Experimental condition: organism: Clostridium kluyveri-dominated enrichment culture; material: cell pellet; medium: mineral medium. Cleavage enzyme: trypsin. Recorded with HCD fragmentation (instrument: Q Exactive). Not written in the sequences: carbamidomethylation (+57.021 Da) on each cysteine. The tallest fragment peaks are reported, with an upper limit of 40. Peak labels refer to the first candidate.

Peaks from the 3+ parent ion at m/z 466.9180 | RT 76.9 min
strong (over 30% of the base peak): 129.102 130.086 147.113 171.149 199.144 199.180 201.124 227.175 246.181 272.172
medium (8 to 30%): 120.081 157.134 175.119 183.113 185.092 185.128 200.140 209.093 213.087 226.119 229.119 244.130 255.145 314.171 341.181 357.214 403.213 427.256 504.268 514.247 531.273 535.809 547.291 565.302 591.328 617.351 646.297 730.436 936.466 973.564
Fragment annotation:
- 175.119: y1
- 272.172: y2
- 403.213: y3
- 531.273: y4
- 646.297: y5
- 227.175: b2
- 255.145: y2-NH3
- 514.247: y4-NH3
- 199.180: a2
- 314.171: int(IAE)
- 427.256: int(IIAE)
Putative peptide: LIIAEVNDQMPR
Certainty: firm, 99%
Other candidates: -
Modified residues: none
Formula: C60H103N17O19S
Error: -1.1 ppm
Bonds covered: 6 of 11
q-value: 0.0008
Order taken from the database: I3-N7